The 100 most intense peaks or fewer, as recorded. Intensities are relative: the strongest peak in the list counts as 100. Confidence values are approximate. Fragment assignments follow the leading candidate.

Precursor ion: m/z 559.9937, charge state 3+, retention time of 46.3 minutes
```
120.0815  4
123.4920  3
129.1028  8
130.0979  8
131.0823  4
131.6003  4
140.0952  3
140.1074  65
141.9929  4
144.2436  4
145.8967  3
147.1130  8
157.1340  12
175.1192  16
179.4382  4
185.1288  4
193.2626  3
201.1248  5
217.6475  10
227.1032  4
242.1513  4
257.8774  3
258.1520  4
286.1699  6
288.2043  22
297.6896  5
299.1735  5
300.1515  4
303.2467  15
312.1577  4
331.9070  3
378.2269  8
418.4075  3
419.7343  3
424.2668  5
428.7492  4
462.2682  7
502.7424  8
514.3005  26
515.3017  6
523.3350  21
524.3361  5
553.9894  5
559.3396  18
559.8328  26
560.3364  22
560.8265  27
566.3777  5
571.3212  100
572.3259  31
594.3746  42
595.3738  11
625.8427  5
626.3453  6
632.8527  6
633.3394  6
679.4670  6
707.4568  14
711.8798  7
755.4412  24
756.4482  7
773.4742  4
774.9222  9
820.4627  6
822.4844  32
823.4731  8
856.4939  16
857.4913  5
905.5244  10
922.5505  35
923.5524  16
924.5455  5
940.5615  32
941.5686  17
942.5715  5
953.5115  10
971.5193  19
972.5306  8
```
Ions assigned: y1 +R 175.12 | y2 +I 288.20 | y4 +PE 514.30 | y5 +G 571.32 | y6 +K(+56.03) 755.44 | y6^2 378.23 | y7 +T 856.49 | y7^2 428.75 | y8 +D 971.52 | b4 424.27 | b5 +V 523.34 | b6 +A 594.37 | b6^2 297.69 | b7 +L 707.46 | b8 +D 822.48 | b9^2 +T 462.27 | y8-H2O 953.51 | b9-H2O 905.52 | a6 566.38 | a7 679.47 | p-H2O^3 553.99 | int(AL-CO) 157.13 | int(AL) 185.13 | int(PE) 227.10 | int(K(+56.03)G) 242.15 | y4 iso1 515.30 | b5 iso1 524.34 | y5 iso1 572.33 | b6 iso1 595.37 | y6 iso1 756.45 | y7 iso1 857.49 | y8 iso1 972.53
Peptide: RPVAVALDTK(+56.03)GPEIR (prob. 0.90)
Modified residues: propionylation on K10; Intensity explained: 52%; Backbone bonds with an ion: 10 of 14; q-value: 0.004; Organism: Homo sapiens

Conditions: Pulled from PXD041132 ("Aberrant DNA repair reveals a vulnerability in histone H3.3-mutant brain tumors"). Species sampled: Homo sapiens. The sample: run type: blank. Proteins were subjected to digestion with trypsin. Acquisition: HCD on Q Exactive HF.